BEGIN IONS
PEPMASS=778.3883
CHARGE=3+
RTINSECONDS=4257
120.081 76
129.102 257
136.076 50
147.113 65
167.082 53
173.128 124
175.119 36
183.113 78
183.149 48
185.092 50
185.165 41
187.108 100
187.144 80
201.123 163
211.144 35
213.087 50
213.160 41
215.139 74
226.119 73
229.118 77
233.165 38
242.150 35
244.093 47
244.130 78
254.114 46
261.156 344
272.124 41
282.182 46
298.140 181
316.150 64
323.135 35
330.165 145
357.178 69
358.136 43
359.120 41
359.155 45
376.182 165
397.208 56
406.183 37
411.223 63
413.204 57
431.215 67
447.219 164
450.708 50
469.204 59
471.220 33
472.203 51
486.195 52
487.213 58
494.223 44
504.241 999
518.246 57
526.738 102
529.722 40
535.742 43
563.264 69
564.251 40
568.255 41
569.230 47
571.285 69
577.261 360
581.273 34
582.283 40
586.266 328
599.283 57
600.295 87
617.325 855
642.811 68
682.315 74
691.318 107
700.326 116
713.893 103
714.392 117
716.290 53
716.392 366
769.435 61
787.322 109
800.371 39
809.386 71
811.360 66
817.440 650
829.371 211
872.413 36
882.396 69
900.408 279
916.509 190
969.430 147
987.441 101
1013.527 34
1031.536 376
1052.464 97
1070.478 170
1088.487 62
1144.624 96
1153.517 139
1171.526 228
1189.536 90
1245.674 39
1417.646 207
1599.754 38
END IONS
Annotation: y(1) at 147.113; y(2) at 261.156; y(3) at 376.182; y(4) at 447.219; y(5) at 504.241; y(6) at 617.325; y(7) at 716.392; y(8) at 817.440; y(9) at 916.509; y(10) at 1031.536; y(11) at 1144.624; y(12) at 1245.674; b(2) at 211.144; b(4) at 413.204; b(5) at 599.283; b(6) at 700.326; b(7) at 829.371; b(8) at 900.408; b(9) at 987.441; b(10) at 1088.487; b(11) at 1189.536; b(13) at 1417.646; y(1)-H2O at 129.102; y(2)-NH3 at 244.130; y(3)-NH3 at 359.155; y(5)-NH3 at 487.213; y(6)-NH3 at 600.295; y(10)-H2O at 1013.527; b(5)-H2O at 581.273; b(6)-H2O at 682.315; b(7)-H2O at 811.360; b(8)-H2O at 882.396; b(9)-H2O at 969.430; b(10)-H2O at 1070.478; b(11)-H2O at 1171.526; b(15)-H2O at 1599.754; a(2) at 183.149; a(5) at 571.285; a(8) at 872.413; internal VT-CO at 173.128; internal VT-H2O at 183.113; internal PD-CO at 185.092; internal VL-CO at 185.165; internal TL-CO at 187.144; internal VT at 201.123; internal PD at 213.087; internal VL at 213.160; internal TL at 215.139; internal LD at 229.118; internal LGA at 242.150; internal GAD at 244.093; internal DVT-H2O at 298.140; internal DVT at 316.150; internal TLD at 330.165; internal LGAD at 357.178; internal GADN at 358.136; internal TTLD at 431.215; internal PDSW at 486.195; internal PDSWTE at 716.290
Plausible peptides:
1) LPDSWTEASTTLDVTVLGADNK [95%]
2) PLDSWTEASTTLDVTVLGADNK [5%]
The order of two neighbouring residues is in doubt.
Chemical formula: C101H161N25O38 | Calculated monoisotopic mass: 2332.1434 Da | Bonds covered: 19 of 21 | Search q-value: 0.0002 | Measured neutral mass: 2332.143 Da | Stretches of unproven order: L1-P2, D3-S4

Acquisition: Digestion: trypsin. Measured on Orbitrap Exploris 480 (HCD).